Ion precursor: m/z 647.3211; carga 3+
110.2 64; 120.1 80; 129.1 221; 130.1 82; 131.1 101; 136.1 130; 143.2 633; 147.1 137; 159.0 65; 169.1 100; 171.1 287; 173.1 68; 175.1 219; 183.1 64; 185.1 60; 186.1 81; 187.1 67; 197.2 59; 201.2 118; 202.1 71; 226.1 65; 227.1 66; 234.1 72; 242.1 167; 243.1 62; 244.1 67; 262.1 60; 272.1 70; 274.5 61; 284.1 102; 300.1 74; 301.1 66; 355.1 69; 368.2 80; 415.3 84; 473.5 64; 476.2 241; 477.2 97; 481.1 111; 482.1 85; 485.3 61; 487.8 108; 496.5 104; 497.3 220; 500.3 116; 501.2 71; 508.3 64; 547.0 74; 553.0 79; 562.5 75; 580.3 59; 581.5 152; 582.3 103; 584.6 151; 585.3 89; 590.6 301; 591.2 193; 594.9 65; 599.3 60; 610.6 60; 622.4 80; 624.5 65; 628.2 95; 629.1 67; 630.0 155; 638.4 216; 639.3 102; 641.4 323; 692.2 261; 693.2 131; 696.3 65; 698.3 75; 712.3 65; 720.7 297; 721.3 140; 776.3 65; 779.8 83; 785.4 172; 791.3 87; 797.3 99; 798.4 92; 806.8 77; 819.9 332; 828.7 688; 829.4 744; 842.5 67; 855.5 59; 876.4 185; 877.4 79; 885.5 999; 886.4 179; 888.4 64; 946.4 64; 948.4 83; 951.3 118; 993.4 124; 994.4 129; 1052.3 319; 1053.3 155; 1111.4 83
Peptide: GIISEYREYHTDTTVR, probability 0.99
Formula: C84H130N24O29 | Calculated monoisotopic mass: 1938.9436 Da | Share of listed intensity explained: 48% | Bond coverage: 10 of 15 | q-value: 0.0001 | Protein's organism: Drosophila melanogaster | Precursor neutral mass: 1938.941 Da | Residues whose order the peaks leave open: G1-I2, Y6-E8, T13-V15
Assigned peaks:
- immonium Y, 136.1
- a2, 143.2
- b2, 171.1
- y1, 175.1
- b3, 284.1
- y7++, 415.3
- y4, 476.2
- y4 13C, 477.2
- y8-H2O++, 487.8
- b5, 500.3
- y14+++, 590.6
- y5, 591.2
- parent-H2O+++, 641.4
- y6, 692.2
- y6 13C, 693.2
- y11++, 720.7
- y12++, 785.4
- y13-H2O++, 819.9
- y13++, 828.7
- y7, 829.4
- y14-H2O++, 876.4
- y14++, 885.5
- b8, 948.4

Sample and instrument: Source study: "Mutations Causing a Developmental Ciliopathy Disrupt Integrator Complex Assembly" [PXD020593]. Species listed for the study: Drosophila melanogaster and Homo sapiens. Recorded for this sample: strain: S2. The digesting enzyme was trypsin. Data were collected on Orbitrap Fusion. Low-resolution MS/MS; allow 0.5 m/z on fragment masses.